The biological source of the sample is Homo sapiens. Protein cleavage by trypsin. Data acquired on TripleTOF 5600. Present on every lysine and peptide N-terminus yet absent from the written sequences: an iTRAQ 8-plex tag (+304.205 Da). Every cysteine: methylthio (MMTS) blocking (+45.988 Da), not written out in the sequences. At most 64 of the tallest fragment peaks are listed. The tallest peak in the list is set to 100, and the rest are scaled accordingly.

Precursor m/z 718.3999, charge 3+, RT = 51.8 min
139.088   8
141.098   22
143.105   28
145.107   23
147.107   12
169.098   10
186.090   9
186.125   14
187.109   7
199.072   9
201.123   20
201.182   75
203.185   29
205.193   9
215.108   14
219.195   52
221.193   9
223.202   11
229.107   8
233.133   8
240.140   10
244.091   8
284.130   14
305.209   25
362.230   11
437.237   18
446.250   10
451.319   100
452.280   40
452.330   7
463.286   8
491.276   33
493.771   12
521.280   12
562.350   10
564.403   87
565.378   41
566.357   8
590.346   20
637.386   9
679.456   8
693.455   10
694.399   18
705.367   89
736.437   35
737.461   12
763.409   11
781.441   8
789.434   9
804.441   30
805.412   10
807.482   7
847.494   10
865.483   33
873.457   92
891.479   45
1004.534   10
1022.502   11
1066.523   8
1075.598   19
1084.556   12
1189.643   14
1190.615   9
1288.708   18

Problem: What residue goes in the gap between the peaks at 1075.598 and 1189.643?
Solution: The separation is 114.045, consistent with asparagine (N) at residue mass 114.043.

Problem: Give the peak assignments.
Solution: 451.319 is y1, 564.403 is y2, 736.437 is y4, 865.483 is y5, 362.230 is b1, 491.276 is b2, 590.346 is b3, 705.367 is b4, 804.441 is b5, 891.479 is b6, 1075.598 is b8, 1189.643 is b9, 1288.708 is b10, 847.494 is y5-18, 873.457 is b6-18, 463.286 is a2, 562.350 is a3, 169.098 is internal VS-18, 187.109 is internal VS, 201.123 is internal SL

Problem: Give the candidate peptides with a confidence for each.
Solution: GEVDVSLANVEGDLK [99%]

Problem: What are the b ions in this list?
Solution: b1, b2, b3, b4, b5, b6, b8, b9 and b10.

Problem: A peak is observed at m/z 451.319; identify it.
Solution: Identity of m/z 451.319: y1 - the last residue (K), charge 1+.

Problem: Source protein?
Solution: Neuroblast differentiation-associated protein AHNAK (AHNAK, Q09666), residues 3235 to 3249.